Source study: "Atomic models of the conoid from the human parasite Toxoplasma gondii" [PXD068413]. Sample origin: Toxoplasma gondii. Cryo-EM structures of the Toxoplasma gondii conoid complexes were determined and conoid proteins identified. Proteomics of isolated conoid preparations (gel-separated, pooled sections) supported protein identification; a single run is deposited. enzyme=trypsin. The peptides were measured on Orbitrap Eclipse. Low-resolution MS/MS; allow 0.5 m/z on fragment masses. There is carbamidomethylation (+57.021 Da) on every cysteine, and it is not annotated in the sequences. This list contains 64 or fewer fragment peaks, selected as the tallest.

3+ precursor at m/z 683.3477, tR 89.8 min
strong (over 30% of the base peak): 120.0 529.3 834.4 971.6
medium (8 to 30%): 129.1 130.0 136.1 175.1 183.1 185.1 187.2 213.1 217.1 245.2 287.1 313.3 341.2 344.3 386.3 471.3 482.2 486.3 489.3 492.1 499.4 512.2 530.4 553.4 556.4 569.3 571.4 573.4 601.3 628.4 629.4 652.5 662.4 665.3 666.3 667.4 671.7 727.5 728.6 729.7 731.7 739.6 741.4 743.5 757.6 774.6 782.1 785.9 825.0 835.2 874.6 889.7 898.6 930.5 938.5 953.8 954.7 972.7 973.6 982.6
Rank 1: SAQVIAECAFPFVVPDAAR
Conf.: 0.99
Modifications: only the fixed ones | Elemental formula: C92H142N24O27S | Theoretical neutral mass: 2047.0197 Da | Precursor mass error: +0.8 ppm | Backbone bonds with an ion: 10 of 18 | Organism: Toxoplasma gondii | Precursor neutral mass: 2047.021 Da | Stretches of unproven order: S1-Q3, A6-A9, P15-A18
Marked peaks: 120.0 imm F | 175.1 y_1 | 287.1 b_3 | 386.3 b_4 | 486.3 y_9^2+ | 499.4 b_5 | 529.3 y_5 | 530.4 y_5 isotope | 553.4 b_6-NH3 | 628.4 y_6 | 629.4 y_6 isotope | 727.5 y_7 | 874.6 y_8 | 930.5 b_9 | 971.6 y_9 | 972.7 y_9 isotope